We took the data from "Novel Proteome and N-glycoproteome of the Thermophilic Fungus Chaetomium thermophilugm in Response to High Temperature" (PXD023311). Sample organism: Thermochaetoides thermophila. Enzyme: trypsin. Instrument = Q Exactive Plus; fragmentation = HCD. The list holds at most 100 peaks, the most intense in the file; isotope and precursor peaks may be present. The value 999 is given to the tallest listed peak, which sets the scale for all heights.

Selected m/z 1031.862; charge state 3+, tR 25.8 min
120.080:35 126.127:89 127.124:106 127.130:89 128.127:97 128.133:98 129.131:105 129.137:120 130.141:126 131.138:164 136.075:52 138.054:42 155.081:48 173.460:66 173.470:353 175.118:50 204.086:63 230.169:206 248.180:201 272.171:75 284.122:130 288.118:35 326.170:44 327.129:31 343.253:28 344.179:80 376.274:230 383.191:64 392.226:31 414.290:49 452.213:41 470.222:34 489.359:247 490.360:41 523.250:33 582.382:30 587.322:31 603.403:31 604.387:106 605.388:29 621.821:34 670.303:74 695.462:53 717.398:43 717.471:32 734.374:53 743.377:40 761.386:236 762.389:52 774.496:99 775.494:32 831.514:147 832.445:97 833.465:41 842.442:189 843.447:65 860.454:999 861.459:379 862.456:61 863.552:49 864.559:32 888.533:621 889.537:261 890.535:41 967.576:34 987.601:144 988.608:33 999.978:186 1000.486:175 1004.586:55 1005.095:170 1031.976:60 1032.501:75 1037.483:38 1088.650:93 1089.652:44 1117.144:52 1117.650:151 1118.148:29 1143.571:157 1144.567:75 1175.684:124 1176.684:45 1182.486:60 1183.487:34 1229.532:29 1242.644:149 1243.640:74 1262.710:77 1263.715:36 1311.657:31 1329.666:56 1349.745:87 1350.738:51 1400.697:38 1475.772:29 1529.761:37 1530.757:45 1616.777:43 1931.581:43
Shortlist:
1. [TMT6plex]-LDESSVPGEVSAESGASSSTVGGGLDLK[TMT6plex] 99%
Modifications: a TMT 6/10/11-plex tag on the N-terminus and a TMT 6/10/11-plex tag on K28
Molecular formula: C124[13C]8H219N31[15N]2O51
Bonds covered: 22 of 27
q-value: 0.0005
Source protein: Putative K(+)/H(+) antiporter protein (CTHT_0041200, G0SA69)
Protein's organism: Chaetomium thermophilum
Observed mass: 3092.564 Da
Fragment annotation:
b6	860.454
y7	888.533
b6 M+1	861.459
y7 M+1	889.537
y2	489.359
b5	761.386
y1	376.274
intact tag	230.169
b6-H2O	842.442
tag reporter	131.138
b9	1143.571
b10	1242.644
y6	831.514
y8	987.601
int(PGE)	284.122
tag reporter	130.141
y10	1175.684
tag reporter	129.137
y3	604.387
tag reporter	127.124
tag reporter	129.131
y5	774.496
tag reporter	128.133
tag reporter	128.127
y9	1088.650
tag reporter	126.127
tag reporter	127.130
y12	1349.745
y11	1262.710
b9 M+1	1144.567
b10 M+1	1243.640
b6-H2O M+1	843.447
int(VPGE)	383.191
b6 M+2	862.456
b11	1329.666
b5 M+1	762.389
y12 M+1	1350.738
int(PG)	155.081
b13 M+1	1530.757
y10 M+1	1176.684
y9 M+1	1089.652
b14	1616.777
y2 M+1	490.360
y7 M+2	890.535
b5-H2O	743.377
b12	1400.697
b13	1529.761
y11 M+1	1263.715
int(SAE)	288.118
int(PGEVS)	470.222
y8 M+1	988.608
y4	717.471
y5 M+1	775.494
b11-H2O	1311.657
b3	587.322
y3 M+1	605.388
b1	343.253